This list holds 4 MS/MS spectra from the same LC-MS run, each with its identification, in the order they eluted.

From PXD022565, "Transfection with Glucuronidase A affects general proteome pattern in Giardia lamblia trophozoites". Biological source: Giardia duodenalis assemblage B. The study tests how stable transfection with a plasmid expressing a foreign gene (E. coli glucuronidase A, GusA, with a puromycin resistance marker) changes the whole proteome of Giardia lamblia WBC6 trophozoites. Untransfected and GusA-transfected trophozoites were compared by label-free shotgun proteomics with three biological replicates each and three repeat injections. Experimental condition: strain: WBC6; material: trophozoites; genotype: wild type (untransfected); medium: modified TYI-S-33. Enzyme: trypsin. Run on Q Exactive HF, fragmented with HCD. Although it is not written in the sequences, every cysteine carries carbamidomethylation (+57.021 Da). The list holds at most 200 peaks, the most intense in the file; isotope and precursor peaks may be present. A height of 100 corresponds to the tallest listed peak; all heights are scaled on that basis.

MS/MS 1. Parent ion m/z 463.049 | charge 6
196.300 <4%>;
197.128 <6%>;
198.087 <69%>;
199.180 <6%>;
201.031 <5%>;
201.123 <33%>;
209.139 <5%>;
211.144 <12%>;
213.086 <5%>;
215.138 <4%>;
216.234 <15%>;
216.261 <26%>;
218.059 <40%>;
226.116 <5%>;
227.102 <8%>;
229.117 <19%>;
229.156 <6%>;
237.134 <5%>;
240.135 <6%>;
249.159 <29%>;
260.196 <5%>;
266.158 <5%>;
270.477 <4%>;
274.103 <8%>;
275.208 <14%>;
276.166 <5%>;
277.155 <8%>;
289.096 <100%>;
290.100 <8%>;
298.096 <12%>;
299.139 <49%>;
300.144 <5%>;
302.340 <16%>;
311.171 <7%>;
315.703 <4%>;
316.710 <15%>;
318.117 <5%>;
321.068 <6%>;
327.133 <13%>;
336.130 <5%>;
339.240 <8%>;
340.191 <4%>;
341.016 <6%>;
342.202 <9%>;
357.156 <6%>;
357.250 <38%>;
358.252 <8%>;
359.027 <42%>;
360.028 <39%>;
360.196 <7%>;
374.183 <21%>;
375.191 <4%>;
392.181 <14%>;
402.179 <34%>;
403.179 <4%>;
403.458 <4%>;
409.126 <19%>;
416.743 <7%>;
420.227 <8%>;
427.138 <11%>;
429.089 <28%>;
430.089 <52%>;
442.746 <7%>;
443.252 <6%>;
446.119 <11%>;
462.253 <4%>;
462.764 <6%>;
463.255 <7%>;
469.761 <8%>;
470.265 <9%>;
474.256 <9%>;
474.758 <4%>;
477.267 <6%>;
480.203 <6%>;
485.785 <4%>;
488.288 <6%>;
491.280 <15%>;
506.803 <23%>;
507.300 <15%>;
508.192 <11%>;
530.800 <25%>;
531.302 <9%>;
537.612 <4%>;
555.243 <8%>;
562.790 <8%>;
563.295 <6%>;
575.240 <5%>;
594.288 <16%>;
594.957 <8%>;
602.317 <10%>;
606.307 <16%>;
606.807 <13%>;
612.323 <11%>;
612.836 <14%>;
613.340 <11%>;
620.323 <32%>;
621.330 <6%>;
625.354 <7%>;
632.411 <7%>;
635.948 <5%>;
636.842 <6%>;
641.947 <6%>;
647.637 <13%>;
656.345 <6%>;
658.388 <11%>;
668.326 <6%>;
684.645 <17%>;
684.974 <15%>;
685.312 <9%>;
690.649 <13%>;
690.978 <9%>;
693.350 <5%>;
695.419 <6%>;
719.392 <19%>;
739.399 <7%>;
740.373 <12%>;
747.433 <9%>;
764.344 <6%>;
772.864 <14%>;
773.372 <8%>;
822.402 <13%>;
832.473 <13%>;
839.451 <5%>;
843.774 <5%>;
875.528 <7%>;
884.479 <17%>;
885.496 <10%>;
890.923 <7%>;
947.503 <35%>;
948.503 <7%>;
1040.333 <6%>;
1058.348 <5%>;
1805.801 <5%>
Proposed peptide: GCALLGMECHVCCPDHKDFKPIK at M+1
Reliability: 99%
Modifications: only the fixed ones | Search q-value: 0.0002 | From protein: ornithine carbamoyltransferase (QR46_4600, A0A132NMX2) | Protein positions: 198-220
Fragment ions: 218.059 = b2, 260.196 = y2, 289.096 = b3, 290.100 = b3 iso1, 316.710 = y5^2, 339.240 = y3-H2O, 357.250 = y3, 358.252 = y3 iso1, 374.183 = a4, 402.179 = b4, 403.179 = b4 iso1, 409.126 = int(ECH-H2O), 427.138 = int(ECH), 506.803 = y8^2, 507.300 = y8^2 iso1, 594.288 = y14^3, 612.836 = y10^2, 613.340 = y10^2 iso1, 632.411 = y5, 647.637 = y15^3, 690.649 = y16^3, 690.978 = y16^3 iso1, 747.433 = y6, 764.344 = y12-NH3^2, 772.864 = y12^2, 773.372 = y12^2 iso1, 822.402 = y13^2, 875.528 = y7, 890.923 = y14^2

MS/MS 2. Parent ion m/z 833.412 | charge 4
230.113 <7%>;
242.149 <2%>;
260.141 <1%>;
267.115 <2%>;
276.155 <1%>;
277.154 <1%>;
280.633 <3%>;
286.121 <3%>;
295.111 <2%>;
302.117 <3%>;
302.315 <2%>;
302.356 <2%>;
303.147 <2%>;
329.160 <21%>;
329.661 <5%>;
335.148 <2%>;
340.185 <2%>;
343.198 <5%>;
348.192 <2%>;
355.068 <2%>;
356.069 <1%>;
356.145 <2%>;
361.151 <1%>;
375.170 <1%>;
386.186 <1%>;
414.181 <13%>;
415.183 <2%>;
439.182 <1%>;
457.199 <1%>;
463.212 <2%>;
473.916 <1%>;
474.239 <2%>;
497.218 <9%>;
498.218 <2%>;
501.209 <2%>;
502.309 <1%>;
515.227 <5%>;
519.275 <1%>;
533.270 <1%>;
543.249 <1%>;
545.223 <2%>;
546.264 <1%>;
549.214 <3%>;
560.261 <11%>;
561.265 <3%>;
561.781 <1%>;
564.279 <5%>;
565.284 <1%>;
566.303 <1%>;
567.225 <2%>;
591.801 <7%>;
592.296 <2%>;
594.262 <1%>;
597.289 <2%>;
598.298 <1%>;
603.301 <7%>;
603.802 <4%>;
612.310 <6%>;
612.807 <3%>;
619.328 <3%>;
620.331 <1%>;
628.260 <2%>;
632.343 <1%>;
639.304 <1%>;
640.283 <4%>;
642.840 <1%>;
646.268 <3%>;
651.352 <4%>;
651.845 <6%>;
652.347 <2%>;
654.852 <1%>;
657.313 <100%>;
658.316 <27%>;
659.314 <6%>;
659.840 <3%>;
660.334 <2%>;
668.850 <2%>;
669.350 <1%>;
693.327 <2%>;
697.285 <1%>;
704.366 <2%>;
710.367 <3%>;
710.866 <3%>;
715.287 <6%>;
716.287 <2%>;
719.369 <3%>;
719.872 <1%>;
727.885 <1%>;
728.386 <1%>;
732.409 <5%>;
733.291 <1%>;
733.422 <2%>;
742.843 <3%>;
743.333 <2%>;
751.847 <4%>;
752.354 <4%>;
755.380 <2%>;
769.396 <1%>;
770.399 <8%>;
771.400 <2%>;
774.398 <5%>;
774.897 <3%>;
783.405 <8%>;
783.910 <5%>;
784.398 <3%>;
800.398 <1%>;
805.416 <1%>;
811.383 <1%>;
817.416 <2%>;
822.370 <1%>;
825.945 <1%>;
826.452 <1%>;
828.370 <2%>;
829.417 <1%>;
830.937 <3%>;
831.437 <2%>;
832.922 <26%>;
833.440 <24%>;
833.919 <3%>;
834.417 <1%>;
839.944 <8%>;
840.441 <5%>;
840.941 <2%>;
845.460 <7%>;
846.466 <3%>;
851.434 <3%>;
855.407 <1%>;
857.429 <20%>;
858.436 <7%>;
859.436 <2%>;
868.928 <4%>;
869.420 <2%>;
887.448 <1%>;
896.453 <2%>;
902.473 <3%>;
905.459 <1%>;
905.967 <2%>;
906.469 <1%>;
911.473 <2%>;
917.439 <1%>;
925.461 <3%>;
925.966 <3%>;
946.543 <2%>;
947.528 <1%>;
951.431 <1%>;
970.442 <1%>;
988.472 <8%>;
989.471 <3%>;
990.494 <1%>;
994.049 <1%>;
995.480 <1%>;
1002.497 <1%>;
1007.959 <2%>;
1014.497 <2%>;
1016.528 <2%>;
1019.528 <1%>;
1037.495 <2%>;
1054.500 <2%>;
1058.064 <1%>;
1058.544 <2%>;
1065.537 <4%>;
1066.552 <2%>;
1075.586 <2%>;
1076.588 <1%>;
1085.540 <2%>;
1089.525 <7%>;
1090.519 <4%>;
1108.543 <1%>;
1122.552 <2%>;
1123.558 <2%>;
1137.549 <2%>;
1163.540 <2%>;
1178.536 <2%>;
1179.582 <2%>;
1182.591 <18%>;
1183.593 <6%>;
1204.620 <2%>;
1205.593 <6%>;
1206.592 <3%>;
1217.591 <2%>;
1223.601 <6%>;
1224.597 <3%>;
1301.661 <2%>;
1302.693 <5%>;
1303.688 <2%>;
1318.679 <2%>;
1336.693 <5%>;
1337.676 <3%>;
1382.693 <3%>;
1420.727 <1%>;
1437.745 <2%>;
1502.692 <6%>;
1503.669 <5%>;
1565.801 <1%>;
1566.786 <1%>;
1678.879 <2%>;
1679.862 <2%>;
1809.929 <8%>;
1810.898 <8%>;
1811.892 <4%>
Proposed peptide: PIESHPAIGYGTITQLM(ox)PGMQTMSLPPQCR at M+3
Reliability: 95%
Modifications: oxidation on M17 | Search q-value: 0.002
Fragment ions: 230.113 = int(TQ), 242.149 = int(QL), 280.633 = y4^2, 286.121 = int(PGM), 302.117 = int(M(ox)PG), 329.160 = y5^2, 329.661 = y5^2 iso1, 335.148 = y2, 340.185 = b3, 343.198 = int(ITQ), 414.181 = int(PGMQ), 415.183 = int(PGMQ) iso1, 463.212 = y3, 515.227 = int(PGMQT), 533.270 = b10^2, 546.264 = b5-H2O, 560.261 = y4, 561.265 = y4 iso1, 561.781 = b11^2, 564.279 = b5, 565.284 = b5 iso1, 603.301 = b12-H2O^2, 603.802 = b12-H2O^2 iso1, 612.310 = b12^2, 612.807 = b12^2 iso1, 640.283 = y5-NH3, 646.268 = int(PGMQTM), 657.313 = y5, 658.316 = y5 iso1, 659.314 = y5 iso2, 659.840 = b13-H2O^2, 668.850 = b13^2, 669.350 = b13^2 iso1, 710.367 = b14-H2O^2, 710.866 = b14-H2O^2 iso1, 719.369 = b14^2, 719.872 = b14^2 iso1, 742.843 = y13-H2O^2, 743.333 = y13-NH3^2, 751.847 = y13^2, 752.354 = y13^2 iso1, 770.399 = y6, 771.400 = y6 iso1, 774.398 = b15-H2O^2, 774.897 = b15-H2O^2 iso1, 783.405 = b15^2, 783.910 = b15^2 iso1, 830.937 = b16-H2O^2, 831.437 = b16-H2O^2 iso1, 839.944 = b16^2, 840.441 = b16^2 iso1, 840.941 = b16^2 iso2, 845.460 = b8, 846.466 = b8 iso1, 857.429 = y7, 858.436 = y7 iso1, 859.436 = y7 iso2, 902.473 = b9, 970.442 = y8-H2O, 988.472 = y8, 989.471 = y8 iso1, 990.494 = b19^2, 1065.537 = b10, 1089.525 = y9, 1090.519 = y9 iso1, 1122.552 = b11, 1123.558 = b11 iso1, 1205.593 = b12-H2O, 1206.592 = b12-H2O iso1, 1217.591 = y10, 1223.601 = b12, 1224.597 = b12 iso1, 1318.679 = b13-H2O, 1336.693 = b13, 1382.693 = y25^2, 1437.745 = b14, 1502.692 = y13, 1565.801 = b15, 1678.879 = b16

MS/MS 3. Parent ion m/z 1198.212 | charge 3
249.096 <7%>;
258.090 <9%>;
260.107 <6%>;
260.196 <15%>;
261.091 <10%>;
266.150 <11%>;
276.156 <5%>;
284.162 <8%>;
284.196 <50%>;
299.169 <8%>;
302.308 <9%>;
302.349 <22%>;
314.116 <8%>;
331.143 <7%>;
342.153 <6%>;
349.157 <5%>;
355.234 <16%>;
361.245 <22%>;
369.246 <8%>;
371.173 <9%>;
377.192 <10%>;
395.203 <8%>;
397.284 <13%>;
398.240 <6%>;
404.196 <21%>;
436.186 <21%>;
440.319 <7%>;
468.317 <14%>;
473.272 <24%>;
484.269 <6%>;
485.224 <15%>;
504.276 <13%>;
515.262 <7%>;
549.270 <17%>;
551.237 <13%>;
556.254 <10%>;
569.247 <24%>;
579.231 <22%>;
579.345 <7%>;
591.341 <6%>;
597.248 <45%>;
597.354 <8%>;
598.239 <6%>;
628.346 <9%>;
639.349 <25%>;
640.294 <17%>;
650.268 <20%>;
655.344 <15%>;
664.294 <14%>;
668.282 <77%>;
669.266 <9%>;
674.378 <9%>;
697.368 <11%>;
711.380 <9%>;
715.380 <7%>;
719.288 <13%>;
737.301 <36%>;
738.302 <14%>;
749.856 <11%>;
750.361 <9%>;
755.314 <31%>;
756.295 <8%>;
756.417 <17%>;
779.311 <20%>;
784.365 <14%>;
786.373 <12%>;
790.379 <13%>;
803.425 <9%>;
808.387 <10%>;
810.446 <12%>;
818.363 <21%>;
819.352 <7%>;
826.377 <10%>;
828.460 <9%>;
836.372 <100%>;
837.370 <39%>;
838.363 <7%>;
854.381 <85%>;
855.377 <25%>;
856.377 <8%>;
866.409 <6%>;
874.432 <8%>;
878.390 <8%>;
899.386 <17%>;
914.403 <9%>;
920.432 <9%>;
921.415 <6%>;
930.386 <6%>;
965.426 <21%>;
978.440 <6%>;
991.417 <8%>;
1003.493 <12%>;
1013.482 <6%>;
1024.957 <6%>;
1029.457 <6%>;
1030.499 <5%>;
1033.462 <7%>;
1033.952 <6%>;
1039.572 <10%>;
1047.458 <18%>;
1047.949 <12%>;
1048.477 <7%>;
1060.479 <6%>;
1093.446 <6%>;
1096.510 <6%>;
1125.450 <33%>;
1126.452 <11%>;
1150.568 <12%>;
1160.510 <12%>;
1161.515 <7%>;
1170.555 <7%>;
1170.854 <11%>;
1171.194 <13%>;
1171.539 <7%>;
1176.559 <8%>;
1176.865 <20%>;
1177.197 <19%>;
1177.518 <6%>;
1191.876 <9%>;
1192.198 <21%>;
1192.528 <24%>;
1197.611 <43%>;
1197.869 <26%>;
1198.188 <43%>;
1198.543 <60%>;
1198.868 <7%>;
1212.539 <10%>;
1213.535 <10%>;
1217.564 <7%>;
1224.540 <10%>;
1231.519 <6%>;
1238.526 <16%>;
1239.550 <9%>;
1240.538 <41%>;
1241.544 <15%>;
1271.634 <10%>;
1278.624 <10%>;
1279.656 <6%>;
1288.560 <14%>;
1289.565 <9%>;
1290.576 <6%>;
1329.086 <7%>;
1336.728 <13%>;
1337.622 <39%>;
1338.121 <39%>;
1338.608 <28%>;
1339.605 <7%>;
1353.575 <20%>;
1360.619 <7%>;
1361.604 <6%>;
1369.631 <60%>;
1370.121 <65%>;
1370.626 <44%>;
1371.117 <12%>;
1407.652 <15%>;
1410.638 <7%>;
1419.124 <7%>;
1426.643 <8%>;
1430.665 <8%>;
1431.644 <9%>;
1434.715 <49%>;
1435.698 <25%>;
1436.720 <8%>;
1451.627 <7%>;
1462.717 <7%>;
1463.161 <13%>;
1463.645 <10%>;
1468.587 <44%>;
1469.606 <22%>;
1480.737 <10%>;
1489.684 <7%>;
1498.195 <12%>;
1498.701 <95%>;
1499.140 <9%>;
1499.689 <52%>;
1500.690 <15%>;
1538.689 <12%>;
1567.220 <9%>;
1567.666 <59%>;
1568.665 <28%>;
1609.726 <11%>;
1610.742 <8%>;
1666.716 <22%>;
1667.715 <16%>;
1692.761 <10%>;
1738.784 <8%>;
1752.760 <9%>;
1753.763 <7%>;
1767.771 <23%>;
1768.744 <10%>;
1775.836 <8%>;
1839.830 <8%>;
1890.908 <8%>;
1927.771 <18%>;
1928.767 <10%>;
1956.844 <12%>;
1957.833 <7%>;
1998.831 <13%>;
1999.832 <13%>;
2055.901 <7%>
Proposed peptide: EMAQHASVPCINALDDFGHPLQM(ox)VCDFMTIK at M+1
Reliability: 95%
Modifications: oxidation on M23 | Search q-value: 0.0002 | From protein: ornithine carbamoyltransferase (QR46_4600, A0A132NMX2) | Protein positions: 133-163
Fragment ions: 260.196 = y2, 261.091 = b2, 266.150 = int(SVP-H2O), 284.162 = int(SVP), 299.169 = int(INA), 314.116 = b3-H2O, 331.143 = int(MAQ), 342.153 = int(FGH), 361.245 = y3, 371.173 = int(PCI), 395.203 = int(HASV), 556.254 = int(PCINA), 569.247 = a5, 579.231 = b5-H2O, 597.248 = b5, 639.349 = y5, 650.268 = b6-H2O, 668.282 = b6, 737.301 = b7-H2O, 738.302 = b7-H2O iso1, 749.856 = y12^2, 750.361 = y12^2 iso1, 755.314 = b7, 836.372 = b8-H2O, 837.370 = b8-H2O iso1, 854.381 = b8, 855.377 = b8 iso1, 856.377 = b8 iso2, 914.403 = y7, 920.432 = y15^2, 1013.482 = y8, 1047.458 = b19^2, 1093.446 = b10-H2O, 1096.510 = y9-CH4SO, 1160.510 = y9, 1161.515 = y9 iso1, 1191.876 = parent-H2O^3, 1197.869 = parent^3, 1224.540 = b11, 1288.560 = y10, 1289.565 = y10 iso1, 1290.576 = y10 iso2, 1337.622 = y23-CH4SO^2, 1338.121 = y23-CH4SO^2 iso1, 1360.619 = y23-H2O^2, 1369.631 = y23^2, 1370.121 = y23^2 iso1, 1370.626 = y23^2 iso2, 1371.117 = y23^2 iso3, 1410.638 = b25-H2O^2, 1434.715 = y12-CH4SO, 1489.684 = y26-NH3^2, 1498.195 = y26^2, 1498.701 = y12, 1666.716 = b29^2, 1692.761 = y14, 1752.760 = b16, 1753.763 = b16 iso1, 1839.830 = y15, 1956.844 = b18, 1957.833 = b18 iso1

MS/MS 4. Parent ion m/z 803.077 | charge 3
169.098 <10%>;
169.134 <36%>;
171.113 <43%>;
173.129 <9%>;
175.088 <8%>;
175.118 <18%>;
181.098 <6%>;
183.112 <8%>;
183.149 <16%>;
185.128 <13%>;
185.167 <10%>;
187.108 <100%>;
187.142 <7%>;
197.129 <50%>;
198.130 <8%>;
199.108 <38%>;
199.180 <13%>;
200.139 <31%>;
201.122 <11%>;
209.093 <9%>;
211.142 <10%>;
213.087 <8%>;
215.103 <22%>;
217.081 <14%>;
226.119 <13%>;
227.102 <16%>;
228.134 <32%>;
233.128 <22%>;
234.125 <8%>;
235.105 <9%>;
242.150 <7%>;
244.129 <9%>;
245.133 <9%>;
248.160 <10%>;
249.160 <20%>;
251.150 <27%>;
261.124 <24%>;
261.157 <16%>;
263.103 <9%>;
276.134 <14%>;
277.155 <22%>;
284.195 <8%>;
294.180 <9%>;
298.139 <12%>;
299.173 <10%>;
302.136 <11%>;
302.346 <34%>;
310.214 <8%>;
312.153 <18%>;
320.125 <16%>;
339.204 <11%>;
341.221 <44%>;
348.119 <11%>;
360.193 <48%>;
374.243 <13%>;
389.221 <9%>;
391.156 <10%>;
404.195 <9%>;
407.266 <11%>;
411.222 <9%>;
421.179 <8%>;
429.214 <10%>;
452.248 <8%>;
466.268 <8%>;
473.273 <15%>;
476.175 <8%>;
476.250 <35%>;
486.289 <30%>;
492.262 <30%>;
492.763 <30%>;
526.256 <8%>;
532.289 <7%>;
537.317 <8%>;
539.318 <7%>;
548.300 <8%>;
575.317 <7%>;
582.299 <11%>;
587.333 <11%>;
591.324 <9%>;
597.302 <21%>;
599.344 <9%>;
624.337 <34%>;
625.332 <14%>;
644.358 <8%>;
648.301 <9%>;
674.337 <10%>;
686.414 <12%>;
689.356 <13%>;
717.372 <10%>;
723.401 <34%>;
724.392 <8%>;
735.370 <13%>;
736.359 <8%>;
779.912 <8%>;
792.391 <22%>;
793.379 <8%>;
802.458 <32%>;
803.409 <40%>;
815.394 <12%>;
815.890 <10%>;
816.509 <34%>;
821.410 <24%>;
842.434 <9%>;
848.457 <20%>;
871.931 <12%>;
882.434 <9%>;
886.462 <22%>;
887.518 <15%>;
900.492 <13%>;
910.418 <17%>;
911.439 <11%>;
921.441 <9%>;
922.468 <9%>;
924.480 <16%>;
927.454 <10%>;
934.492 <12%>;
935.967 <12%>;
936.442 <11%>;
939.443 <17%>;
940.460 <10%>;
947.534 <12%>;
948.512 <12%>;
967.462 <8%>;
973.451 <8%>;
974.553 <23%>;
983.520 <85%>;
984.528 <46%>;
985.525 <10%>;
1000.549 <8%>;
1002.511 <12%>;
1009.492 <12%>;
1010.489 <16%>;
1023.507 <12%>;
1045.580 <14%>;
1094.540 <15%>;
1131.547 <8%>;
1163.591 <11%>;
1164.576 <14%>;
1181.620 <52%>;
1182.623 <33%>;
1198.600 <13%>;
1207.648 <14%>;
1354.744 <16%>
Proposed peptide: DVPVYLFDGFAPTPYVSYLNK at M+2
Reliability: 90%
Modifications: none | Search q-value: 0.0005
Fragment ions: 187.108 = a2, 215.103 = b2, 244.129 = y2-NH3, 261.157 = y2, 276.134 = int(GFA), 312.153 = b3, 320.125 = int(FDG), 360.193 = int(PVY), 374.243 = y3, 411.222 = b4, 473.273 = int(PVYL), 492.262 = y8^2, 492.763 = y8^2 iso1, 582.299 = y10-H2O^2, 591.324 = y10^2, 624.337 = y5, 723.401 = y6, 735.370 = int(PVYLFD), 886.462 = y7, 983.520 = y8, 984.528 = y8 iso1, 985.525 = y8 iso2, 1163.591 = y10-H2O, 1164.576 = y10-NH3, 1181.620 = y10, 1182.623 = y10 iso1